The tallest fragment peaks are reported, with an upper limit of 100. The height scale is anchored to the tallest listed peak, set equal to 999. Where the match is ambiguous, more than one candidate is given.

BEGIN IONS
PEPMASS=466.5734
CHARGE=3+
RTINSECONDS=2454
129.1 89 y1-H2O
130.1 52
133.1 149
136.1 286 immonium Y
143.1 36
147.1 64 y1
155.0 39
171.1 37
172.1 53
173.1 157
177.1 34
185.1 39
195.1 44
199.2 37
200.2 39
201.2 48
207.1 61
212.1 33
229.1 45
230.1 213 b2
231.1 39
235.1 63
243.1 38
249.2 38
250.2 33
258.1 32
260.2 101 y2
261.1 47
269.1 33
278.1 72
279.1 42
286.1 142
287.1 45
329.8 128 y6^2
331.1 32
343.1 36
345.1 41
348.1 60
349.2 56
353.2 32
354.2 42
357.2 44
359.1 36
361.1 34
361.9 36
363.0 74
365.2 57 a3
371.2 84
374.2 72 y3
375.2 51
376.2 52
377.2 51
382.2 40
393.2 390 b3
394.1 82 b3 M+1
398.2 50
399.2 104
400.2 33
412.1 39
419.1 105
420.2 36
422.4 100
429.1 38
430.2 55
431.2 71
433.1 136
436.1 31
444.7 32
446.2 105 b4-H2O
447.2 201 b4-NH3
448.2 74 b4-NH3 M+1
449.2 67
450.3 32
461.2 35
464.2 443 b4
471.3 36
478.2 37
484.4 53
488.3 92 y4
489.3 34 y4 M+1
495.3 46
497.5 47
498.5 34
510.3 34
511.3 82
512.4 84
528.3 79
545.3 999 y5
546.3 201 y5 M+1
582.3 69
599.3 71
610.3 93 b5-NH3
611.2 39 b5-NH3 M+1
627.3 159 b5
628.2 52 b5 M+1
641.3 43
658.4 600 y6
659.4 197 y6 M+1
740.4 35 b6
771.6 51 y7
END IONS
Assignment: DNYAYILGNNLK, 0.99
PTMs: none; Molecular formula: C63H96N16O20; Theoretical neutral mass: 1396.6987 Da; Mass error: -0.2 ppm; Share of listed intensity explained: 55%; Backbone bonds with an ion: 10 of 11; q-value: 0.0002; Protein match: SEC-C motif domain protein (Ccel_2572, B8I6Q8); Neutral mass: 1396.698 Da

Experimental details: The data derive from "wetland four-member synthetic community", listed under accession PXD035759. The sample: organism: Ruminiclostridium cellulolyticum + Desulfovibrio vulgaris + Methanospirillum hungatei + Methanosaeta concilii; strain: H10 + Hildenborough + JF-1 + GP6; material: cells (quad-culture cell pellet); medium: modified VM medium with 10 g/L cellulose. Protease used: trypsin. Acquisition details: instrument LTQ Orbitrap Elite, fragmentation HCD. Fragment tolerance: 0.5 m/z.